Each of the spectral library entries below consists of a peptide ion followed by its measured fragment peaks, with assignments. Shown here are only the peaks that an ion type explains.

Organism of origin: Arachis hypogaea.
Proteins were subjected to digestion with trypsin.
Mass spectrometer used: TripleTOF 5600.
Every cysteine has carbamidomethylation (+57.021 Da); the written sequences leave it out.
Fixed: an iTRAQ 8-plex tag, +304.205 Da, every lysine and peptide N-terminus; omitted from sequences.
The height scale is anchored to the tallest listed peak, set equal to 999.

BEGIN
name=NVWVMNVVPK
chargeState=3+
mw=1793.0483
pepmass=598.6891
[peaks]
104.050: 78 = immonium M
159.089: 266 = immonium W
246.090: 187 = internal MN
419.251: 579 = b1
451.319: 518 = y1
490.323: 214 = a2
518.320: 781 = b2
548.369: 999 = y2
704.403: 215 = b3
803.468: 482 = b4
934.524: 104 = b5
1048.547: 99 = b6
1147.628: 67 = b7
END
P(correct): 99%

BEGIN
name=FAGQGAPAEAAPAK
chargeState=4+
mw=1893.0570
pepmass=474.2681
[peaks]
305.210: 999 = intact tag
310.205: 204 = y3++
451.315: 971 = y1
452.278: 801 = b1
523.322: 190 = b2
580.328: 101 = b3
619.407: 131 = y3
765.416: 314 = b5
836.452: 374 = b6
END
P(correct): 99%

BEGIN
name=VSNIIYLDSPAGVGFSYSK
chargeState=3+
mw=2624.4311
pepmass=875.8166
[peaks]
136.074: 466 = immonium Y
226.117: 260 = internal PAG
305.212: 213 = intact tag
392.182: 114 = internal YLD
404.276: 364 = b1
451.321: 409 = y1
491.310: 107 = b2
538.353: 188 = y2
605.357: 832 = b3
701.417: 148 = y3
718.439: 999 = b4
788.445: 256 = y4
831.531: 411 = b5
992.542: 287 = y6
994.594: 250 = b6
1107.674: 179 = b7
1291.733: 102 = b9-H2O
1309.707: 125 = b9
1316.700: 88 = y10
END
P(correct): 99%

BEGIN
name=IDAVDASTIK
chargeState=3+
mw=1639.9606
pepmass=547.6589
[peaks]
305.210: 559 = intact tag
418.298: 666 = b1
451.317: 837 = y1
533.323: 999 = b2
564.393: 191 = y2
604.357: 461 = b3
703.422: 168 = b4
818.455: 270 = b5
889.501: 99 = b6
END
P(correct): 99%